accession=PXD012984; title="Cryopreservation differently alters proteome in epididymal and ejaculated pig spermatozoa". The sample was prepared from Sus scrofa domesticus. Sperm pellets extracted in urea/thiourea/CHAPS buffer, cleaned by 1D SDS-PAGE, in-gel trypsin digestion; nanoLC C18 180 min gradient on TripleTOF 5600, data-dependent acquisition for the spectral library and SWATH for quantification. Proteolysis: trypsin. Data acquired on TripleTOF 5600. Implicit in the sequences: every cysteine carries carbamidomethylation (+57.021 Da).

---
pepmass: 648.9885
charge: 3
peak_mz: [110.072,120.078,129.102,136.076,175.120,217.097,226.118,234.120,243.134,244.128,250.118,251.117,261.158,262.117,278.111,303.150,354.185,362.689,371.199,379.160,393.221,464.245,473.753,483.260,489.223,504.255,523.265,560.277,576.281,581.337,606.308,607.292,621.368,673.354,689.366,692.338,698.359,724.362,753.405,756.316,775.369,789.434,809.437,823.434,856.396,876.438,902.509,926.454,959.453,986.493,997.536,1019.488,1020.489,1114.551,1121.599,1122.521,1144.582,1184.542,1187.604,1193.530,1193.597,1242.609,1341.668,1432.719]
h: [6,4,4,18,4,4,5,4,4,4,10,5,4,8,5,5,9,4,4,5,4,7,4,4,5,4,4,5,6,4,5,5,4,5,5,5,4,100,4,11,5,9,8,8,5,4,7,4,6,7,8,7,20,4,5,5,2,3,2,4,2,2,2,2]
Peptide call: FNVSGTPQQYVPYSTTR
Estimated confidence: 99%
PTMs: none
Formula: C87H129N23O28
Matched intensity: 43%
Source protein: NADH dehydrogenase [ubiquinone] 1 alpha subcomplex subunit 12 (NDUFA12, A0A4X1SJF2)
Position in protein: 115-131
Taxon: Sus scrofa
Residues the ladder does not order: F1-N2, V3-P7, P12-Y13, S14-T16
Ion assignments: 175.120 y1 +R, 464.245 y4 +STT, 724.362 y6 +PY, 362.689 y6^2, 823.434 y7 +V, 986.493 y8 +Y, 1114.551 y9 +Q, 1242.609 y10 +Q, 262.117 b2 +FN, 959.453 b9, 1122.521 b10 +Y, 234.120 a2, 226.118 int. PQ, 244.128 int. VSG, 120.078 F immonium, 136.076 Y immonium